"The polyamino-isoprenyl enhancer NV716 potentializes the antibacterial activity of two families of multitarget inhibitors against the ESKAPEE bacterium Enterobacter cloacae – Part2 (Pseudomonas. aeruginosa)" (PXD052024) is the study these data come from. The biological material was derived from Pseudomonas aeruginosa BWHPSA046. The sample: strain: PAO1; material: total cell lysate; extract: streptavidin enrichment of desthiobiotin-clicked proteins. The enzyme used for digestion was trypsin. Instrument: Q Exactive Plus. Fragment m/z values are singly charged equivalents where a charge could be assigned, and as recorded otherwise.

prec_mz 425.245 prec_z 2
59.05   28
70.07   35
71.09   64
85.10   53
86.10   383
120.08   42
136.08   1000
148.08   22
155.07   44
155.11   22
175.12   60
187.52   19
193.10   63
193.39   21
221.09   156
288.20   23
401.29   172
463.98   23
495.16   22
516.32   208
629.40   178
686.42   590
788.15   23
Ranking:
#1 YGLDLLR - 99%
Molecular formula: C39H64N10O11
From protein: Xylulose kinase (xylB, A0A643IZY3)
Position in protein: 392-398
Taxon: Pseudomonas aeruginosa
Neutral mass: 848.475 Da
Peak identities: 175.12 y1; 288.20 y2; 401.29 y3; 516.32 y4; 629.40 y5; 686.42 y6; 221.09 b2; 193.10 a2; 86.10 immonium L/I; 136.08 immonium Y